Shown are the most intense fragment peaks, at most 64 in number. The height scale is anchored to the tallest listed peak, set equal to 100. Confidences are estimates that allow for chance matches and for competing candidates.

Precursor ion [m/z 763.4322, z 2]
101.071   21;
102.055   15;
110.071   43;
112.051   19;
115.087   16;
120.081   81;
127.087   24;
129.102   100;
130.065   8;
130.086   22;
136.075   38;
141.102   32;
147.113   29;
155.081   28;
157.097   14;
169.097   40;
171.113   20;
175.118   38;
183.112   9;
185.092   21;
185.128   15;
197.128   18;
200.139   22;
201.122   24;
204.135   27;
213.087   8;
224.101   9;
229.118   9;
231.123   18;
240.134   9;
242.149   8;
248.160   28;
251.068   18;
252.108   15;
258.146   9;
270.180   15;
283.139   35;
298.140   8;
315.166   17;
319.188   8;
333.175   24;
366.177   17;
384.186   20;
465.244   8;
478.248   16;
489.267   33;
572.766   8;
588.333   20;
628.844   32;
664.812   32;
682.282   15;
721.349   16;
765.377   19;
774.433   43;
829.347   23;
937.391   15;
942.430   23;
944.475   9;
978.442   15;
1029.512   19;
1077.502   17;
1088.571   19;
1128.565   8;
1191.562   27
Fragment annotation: 147.113 -> y1 | 333.175 -> y2 | 489.267 -> y4 | 588.333 -> y5 | 774.433 -> y7 | 628.844 -> y12^2+ | 171.113 -> b2 | 270.180 -> b3 | 129.102 -> y1-18 | 130.086 -> y1-17 | 315.166 -> y2-18
Candidate sequences: {"LGVPANTVSVVGVE(+57.02)K": "leaning, 75%"}
Observed mass: 1524.850 Da

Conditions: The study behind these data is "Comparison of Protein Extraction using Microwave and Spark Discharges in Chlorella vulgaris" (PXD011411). The sample material stems from Chlorella vulgaris. Recorded for this sample: material: whole cells; treatment: spark discharge; extract: pellet; time: directly processed. The digestion used trypsin. Measured on Q Exactive (HCD).